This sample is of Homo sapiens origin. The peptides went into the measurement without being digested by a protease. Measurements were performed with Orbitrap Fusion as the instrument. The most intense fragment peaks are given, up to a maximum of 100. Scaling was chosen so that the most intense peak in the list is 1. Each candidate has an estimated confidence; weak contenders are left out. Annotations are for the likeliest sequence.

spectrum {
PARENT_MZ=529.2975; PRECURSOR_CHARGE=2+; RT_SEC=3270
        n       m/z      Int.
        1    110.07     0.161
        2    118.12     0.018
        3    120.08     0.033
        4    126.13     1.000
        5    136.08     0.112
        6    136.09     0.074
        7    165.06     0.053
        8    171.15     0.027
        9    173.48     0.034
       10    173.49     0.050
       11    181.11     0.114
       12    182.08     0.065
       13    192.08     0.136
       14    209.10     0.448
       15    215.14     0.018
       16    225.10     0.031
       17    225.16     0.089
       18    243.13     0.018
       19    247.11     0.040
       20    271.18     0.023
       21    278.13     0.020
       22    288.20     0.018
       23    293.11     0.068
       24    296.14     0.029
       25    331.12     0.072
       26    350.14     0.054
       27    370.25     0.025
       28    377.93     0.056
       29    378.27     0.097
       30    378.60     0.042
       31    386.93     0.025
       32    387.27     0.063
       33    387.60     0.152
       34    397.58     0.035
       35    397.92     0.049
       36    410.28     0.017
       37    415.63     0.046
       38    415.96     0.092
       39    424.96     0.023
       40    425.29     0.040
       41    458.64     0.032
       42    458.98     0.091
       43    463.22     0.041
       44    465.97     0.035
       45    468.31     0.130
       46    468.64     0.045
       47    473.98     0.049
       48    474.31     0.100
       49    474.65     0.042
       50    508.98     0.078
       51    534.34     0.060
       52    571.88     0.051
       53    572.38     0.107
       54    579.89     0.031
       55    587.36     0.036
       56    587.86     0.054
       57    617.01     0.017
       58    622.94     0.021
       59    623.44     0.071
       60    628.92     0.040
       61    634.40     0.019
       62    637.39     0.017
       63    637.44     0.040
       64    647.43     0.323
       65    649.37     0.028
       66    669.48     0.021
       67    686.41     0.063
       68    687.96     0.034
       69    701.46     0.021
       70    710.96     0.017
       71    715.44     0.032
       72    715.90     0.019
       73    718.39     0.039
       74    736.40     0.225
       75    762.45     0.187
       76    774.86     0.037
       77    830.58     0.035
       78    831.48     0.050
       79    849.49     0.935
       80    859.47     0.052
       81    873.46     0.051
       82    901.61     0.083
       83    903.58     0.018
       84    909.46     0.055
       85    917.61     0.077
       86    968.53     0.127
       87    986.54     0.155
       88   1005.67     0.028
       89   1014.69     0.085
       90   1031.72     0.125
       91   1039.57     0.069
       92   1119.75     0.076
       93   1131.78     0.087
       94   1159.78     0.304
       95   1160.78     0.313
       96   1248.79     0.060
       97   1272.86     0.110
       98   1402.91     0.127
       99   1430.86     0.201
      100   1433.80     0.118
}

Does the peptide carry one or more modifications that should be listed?
None.

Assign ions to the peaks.
immonium H = 110.07; immonium F = 120.08; a2 = 181.11; b2 = 209.10; y2-NH3 = 271.18; b3-H2O = 278.13; y2 = 288.20; b3 = 296.14; int. SDF = 350.14; y3-NH3 = 370.25; int. SDFI = 463.22; y5 = 647.43; y6 = 762.45; y7-H2O = 831.48; y7 = 849.49; b8-NH3 = 909.46; y8-H2O = 968.53; y8 = 986.54

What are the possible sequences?
AHSDFIVRL - 0.99